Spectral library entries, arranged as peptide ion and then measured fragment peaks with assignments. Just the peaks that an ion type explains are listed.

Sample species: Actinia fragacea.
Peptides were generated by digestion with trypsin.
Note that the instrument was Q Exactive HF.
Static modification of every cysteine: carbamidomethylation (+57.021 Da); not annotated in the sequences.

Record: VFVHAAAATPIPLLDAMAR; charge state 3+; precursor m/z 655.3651
  886.478 | 10000 = y8
  868.469 | 2701 = b9
  850.454 | 3673 = b9-H2O
  789.421 | 1777 = y7
  767.414 | 1926 = b8
  696.380 | 1241 = b7
  676.341 | 4058 = y6
  625.343 | 1548 = b6
  563.256 | 1533 = y5
  554.306 | 785 = b5
  483.269 | 1092 = b4
  448.231 | 2634 = y4
  443.742 | 2103 = y8²⁺
  425.729 | 741 = b9-H2O²⁺
  211.144 | 1908 = int. PI
  183.149 | 4277 = int. PI-CO
  173.092 | 815 = int. AT
  145.097 | 1048 = int. AT-CO
  120.081 | 1754 = Imm-F
  104.053 | 808 = Imm-M
Probability: 99%

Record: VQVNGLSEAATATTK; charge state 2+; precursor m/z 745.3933
  1262.658 | 4291 = y13
  1244.647 | 567 = y13-H2O
  1163.586 | 3751 = y12
  1146.563 | 571 = y12-NH3
  1049.547 | 2032 = y11
  992.519 | 1066 = y10
  879.439 | 4228 = y9
  792.402 | 684 = y8
  686.855 | 628 = y14-H2O²⁺
  663.365 | 986 = y7
  592.327 | 1039 = y6
  521.292 | 1054 = y5
  481.236 | 569 = b5-NH3
  420.244 | 745 = y4
  349.207 | 894 = y3
  228.134 | 10000 = b2
  211.108 | 2031 = b2-NH3
  200.139 | 874 = a2
  147.113 | 1052 = y1
  129.102 | 1648 = y1-H2O
Probability: 99%

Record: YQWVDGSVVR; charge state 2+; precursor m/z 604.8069
  1028.516 | 745 = y9-NH3
  917.481 | 7930 = y8
  900.456 | 284 = y8-NH3
  731.401 | 2993 = y7
  632.333 | 3611 = y6
  517.308 | 4131 = y5
  514.268 | 672 = y9-H2O²⁺
  478.206 | 399 = b3
  292.128 | 4221 = b2
  275.102 | 1307 = b2-NH3
  274.186 | 218 = y2
  264.133 | 365 = a2
  257.160 | 293 = y2-NH3
  244.128 | 311 = int. GSV
  226.118 | 209 = int. GSV-H2O
  175.119 | 1506 = y1
  159.091 | 1078 = Imm-W
  136.075 | 10000 = Imm-Y
  101.071 | 518 = Imm-Q
Probability: 99%